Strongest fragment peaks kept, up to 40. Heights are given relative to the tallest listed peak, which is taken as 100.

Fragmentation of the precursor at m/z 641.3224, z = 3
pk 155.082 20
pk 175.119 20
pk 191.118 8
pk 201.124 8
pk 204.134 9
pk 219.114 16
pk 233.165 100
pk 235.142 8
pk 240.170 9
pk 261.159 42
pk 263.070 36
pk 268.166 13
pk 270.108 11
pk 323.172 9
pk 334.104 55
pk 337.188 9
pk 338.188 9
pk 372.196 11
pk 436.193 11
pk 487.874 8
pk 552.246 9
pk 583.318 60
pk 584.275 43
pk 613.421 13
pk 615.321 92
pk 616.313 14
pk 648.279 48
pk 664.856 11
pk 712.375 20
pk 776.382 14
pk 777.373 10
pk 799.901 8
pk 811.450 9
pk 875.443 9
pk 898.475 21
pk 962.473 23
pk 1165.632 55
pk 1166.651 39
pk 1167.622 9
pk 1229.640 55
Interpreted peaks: int. PG (155.082), y1 (175.119), int. FA-CO (191.118), int. IS (201.124), int. FA (219.114), a2 (233.165), b2 (261.159), int. DM(ox) (263.070), int. PGI (268.166), y3 (436.193), y11-CH4SO 2+ (583.318), y11 2+ (615.321), y5 (648.279), y12 2+ (664.856), y6-CH4SO (712.375), y6 (776.382), y7-CH4SO (811.450), y7 (875.443), y8-CH4SO (898.475), y8 (962.473), y11-CH4SO (1165.632), y11 (1229.640)
Best match: IFADM(ox)VPGISVKPDNM(ox)R
Conf.: 99%
Mods: oxidation on M5 and oxidation on M16; Chemical formula: C83H136N22O26S2; Calculated mass: 1920.9438 Da; Mass error: +0.8 ppm; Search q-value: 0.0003; Species: Cupriavidus metallidurans

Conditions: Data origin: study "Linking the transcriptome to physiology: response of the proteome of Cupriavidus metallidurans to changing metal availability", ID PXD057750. Organism of origin: Cupriavidus metallidurans CH34. Conditions of this sample: medium: Tris-buffered mineral salt medium with sodium gluconate. Protein cleavage by trypsin. Fragmentation was carried out by HCD, with Orbitrap Exploris 480 as the instrument.